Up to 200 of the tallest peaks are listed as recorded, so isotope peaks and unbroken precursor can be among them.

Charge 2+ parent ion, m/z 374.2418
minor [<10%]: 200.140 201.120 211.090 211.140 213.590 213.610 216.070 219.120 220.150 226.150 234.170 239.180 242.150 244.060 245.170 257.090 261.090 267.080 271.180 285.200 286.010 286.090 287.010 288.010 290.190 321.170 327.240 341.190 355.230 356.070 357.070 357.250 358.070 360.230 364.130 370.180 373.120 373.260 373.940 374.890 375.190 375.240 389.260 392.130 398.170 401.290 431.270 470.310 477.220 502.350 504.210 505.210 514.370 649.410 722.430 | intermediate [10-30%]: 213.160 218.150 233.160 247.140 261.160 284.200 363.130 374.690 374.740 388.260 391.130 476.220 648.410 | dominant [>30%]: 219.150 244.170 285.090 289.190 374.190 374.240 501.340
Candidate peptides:
1) VFIVAAK (confidence 0.98)
Formula: C37H62N8O8 | Precursor error: -0.0 ppm | Bonds covered: 5 of 6 | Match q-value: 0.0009 | Protein: 3-ketoacyl-CoA thiolase, mitochondrial (Acaa2, P13437) | Organism: Rattus norvegicus | Peptide ends: one end was not made by the enzyme | Residues the ladder does not order: A6-K7
Assignments: 374.240 [p++], 219.150 [a2], 289.190 [y3], 501.340 [y5], 374.740 [p++ isotope], 388.260 [y4], 218.150 [y2], 648.410 [y6], 284.200 [IVA internal], 247.140 [b2], 261.160 [FI internal], 213.160 [IV internal], 360.230 [b3], 200.140 [y2-H2O], 375.240 [p++ 2nd isotope], 649.410 [y6 isotope], 242.150 [VAA internal], 431.270 [FIVA internal], 389.260 [y4 isotope], 201.120 [y2-NH3]

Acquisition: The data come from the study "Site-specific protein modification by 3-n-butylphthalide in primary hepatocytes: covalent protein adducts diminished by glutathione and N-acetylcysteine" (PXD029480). Material from Rattus norvegicus was analysed. Digestion of the proteins employed trypsin. Data acquired on Q Exactive HF-X.